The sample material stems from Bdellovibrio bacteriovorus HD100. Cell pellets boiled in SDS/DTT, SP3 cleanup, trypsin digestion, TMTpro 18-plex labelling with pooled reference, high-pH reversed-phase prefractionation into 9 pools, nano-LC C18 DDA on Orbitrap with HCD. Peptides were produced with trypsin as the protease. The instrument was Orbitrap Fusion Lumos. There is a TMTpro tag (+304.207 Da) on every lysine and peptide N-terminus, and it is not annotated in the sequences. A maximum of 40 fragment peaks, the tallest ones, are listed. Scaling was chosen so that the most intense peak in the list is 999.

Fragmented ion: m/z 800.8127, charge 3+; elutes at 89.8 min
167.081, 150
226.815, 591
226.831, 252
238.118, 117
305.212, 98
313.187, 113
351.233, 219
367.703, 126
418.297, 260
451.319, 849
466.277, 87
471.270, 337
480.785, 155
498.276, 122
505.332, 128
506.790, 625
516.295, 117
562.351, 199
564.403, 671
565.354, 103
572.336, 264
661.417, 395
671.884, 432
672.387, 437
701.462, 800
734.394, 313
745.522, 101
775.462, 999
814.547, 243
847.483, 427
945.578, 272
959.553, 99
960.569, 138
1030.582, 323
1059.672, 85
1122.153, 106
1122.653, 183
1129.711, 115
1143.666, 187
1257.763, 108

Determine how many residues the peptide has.
It contains 17 residues.

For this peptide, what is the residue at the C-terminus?
Lysine [K].

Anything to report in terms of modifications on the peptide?
Negative.

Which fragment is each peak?
y(1) +K 451.319
y(2) +L 564.403
y(3) +H 701.462
y(3)++ 351.233
y(4) +I 814.547
y(5) +M 945.578
y(7) +AI 1129.711
y(7)++ 565.354
y(8) +Q 1257.763
b(1) +I 418.297
b(2) +S 505.332
b(3) +G 562.351
b(4) +V 661.417
b(5) +N 775.462
b(7) +PS 959.553
b(8) +A 1030.582
b(9) +I 1143.666
int. AIQ 313.187
whole tag 305.212

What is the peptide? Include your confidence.
ISGVNPSAIQAIMIHLK
Confidence in the match: confident, 99%
Alternatives: n/a

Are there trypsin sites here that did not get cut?
Missed sites: 0.